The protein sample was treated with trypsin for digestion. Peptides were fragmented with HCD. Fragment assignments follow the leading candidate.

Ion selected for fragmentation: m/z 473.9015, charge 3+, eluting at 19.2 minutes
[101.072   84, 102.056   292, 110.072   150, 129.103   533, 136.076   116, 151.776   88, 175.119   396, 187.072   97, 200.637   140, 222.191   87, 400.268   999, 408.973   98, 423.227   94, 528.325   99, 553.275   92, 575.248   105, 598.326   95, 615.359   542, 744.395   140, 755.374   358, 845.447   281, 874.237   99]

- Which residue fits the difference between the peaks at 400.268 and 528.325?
  The spacing comes out at 128.057. That corresponds to glutamine (Q), residue mass 128.059.

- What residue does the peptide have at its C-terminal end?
  Arginine (R).

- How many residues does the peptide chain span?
  It has 12 residues.

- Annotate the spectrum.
  400.268 -> y3 | 615.359 -> y5 | 175.119 -> y1 | 102.056 -> immonium E | 845.447 -> y7 | 200.637 -> y3++ | 744.395 -> y6 | 575.248 -> b5 | 528.325 -> y4 | 187.072 -> internal GE | 598.326 -> y5-NH3 | 423.227 -> y7++ | 553.275 -> y9++ | 101.072 -> immonium Q

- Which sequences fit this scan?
  KGEMETESQPKR (very high, 99%)

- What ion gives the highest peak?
  The ion y3 accounts for m/z 400.268: the last 3 residues (PKR), charge 1+.